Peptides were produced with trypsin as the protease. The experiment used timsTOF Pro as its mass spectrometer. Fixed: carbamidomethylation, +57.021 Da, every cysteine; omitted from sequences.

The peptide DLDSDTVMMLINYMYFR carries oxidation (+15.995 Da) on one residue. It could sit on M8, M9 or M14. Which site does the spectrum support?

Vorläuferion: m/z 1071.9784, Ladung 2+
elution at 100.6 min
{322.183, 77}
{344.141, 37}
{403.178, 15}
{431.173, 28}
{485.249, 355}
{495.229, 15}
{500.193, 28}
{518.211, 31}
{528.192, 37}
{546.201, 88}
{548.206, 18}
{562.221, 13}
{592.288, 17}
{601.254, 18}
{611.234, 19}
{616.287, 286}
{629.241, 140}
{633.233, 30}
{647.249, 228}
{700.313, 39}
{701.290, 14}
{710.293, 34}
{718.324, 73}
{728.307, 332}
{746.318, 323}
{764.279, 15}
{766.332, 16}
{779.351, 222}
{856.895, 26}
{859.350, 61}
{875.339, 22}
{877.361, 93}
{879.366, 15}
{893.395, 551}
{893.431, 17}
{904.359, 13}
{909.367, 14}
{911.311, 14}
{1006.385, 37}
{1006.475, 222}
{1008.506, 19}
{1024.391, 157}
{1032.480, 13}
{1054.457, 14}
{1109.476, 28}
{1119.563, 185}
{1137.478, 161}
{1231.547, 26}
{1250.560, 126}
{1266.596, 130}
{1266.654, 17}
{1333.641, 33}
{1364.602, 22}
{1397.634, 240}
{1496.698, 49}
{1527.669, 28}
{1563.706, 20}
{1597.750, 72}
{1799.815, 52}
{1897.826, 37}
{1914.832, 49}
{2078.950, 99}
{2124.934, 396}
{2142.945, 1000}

When tested against b8 at 877.361 and y9 at 1266.596, the placement at M9 holds and the placement at M8 does not. What is seen for y4 at 616.287, y6 at 893.395 and y7 at 1006.475 fits M9 and does not fit M14. Site assignment: M9 (DLDSDTVMM[Oxidation]LINYMYFR).

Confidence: confident, 99%
Interpreted peaks: [(322.183, "y2"), (485.249, "y3"), (616.287, "y4"), (779.351, "y5"), (893.395, "y6"), (1006.475, "y7"), (1119.563, "y8"), (1266.596, "y9"), (1397.634, "y10"), (1496.698, "y11"), (1597.750, "y12"), (856.895, "y13^2"), (1799.815, "y14"), (1914.832, "y15"), (344.141, "b3"), (431.173, "b4"), (546.201, "b5"), (647.249, "b6"), (746.318, "b7"), (877.361, "b8"), (1024.391, "b9"), (1137.478, "b10"), (1250.560, "b11"), (1364.602, "b12"), (1527.669, "b13"), (1333.641, "y10-CH4SO"), (1897.826, "y15-NH3"), (528.192, "b5-H2O"), (629.241, "b6-H2O"), (728.307, "b7-H2O"), (859.350, "b8-H2O"), (1006.385, "b9-H2O"), (403.178, "a4"), (518.211, "a5"), (718.324, "a7"), (1109.476, "a10"), (2142.945, "parent")]